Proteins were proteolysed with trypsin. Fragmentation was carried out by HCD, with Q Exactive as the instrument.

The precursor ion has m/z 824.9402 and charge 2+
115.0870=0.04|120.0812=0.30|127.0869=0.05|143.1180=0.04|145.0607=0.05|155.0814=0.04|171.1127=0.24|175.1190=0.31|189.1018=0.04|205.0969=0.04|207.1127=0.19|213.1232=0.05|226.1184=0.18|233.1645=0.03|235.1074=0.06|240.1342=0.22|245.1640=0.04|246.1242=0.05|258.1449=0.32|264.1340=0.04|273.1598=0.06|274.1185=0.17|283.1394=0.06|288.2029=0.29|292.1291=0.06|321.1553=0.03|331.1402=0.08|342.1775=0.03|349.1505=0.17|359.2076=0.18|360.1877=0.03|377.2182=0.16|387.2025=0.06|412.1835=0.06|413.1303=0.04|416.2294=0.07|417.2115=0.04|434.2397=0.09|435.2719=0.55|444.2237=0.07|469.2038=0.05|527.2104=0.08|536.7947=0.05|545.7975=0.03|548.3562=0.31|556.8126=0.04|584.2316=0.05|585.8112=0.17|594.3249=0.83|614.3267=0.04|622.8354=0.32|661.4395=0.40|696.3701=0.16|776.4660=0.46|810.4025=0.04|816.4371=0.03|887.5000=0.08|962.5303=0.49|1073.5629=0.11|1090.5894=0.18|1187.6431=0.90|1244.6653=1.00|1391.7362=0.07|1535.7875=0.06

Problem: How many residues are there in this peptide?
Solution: Peptide length = 14 residues.

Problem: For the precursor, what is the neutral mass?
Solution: 1647.866 Da; that is (m/z − 1.00728) times 2.

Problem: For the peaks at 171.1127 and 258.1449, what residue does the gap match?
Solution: The match is serine (S): gap 87.0322, residue mass 87.0320.

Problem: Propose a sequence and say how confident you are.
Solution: IGSFGPQE[Carbamidomethyl]DLLFLR
Assignment confidence: 90%
Close rivals: none found

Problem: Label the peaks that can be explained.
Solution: 120.0812 immonium F, 127.0869 GP-CO internal, 143.1180 a2, 145.0607 GS internal, 155.0814 GP internal, 171.1127 b2, 175.1190 y1, 205.0969 FG internal, 207.1127 SF-CO internal, 226.1184 PQ internal, 235.1074 SF internal, 240.1342 b3-H2O, 258.1449 b3, 274.1185 GSF-H2O internal, 283.1394 GPQ internal, 288.2029 y2, 292.1291 GSF internal, 349.1505 GSFG internal, 387.2025 b4-H2O, 412.1835 PQE[Carbamidomethyl] internal, 435.2719 y3, 444.2237 b5-H2O, 469.2038 GPQE[Carbamidomethyl] internal, 527.2104 PQE[Carbamidomethyl]D internal, 536.7947 y8-H2O 2+, 545.7975 y8 2+, 548.3562 y4, 585.8112 y9-NH3 2+, 594.3249 y9 2+, 614.3267 y10-NH3 2+, 622.8354 y10 2+, 661.4395 y5, 696.3701 y11 2+, 776.4660 y6, 962.5303 y7, 1073.5629 y8-NH3, 1090.5894 y8, 1187.6431 y9, 1244.6653 y10, 1391.7362 y11, 1535.7875 y13

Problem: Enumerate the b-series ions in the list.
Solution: b2 and b3.

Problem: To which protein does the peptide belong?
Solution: Acetyl-CoA carboxylase 1 (ACACA, Q13085), residues 1688 to 1701.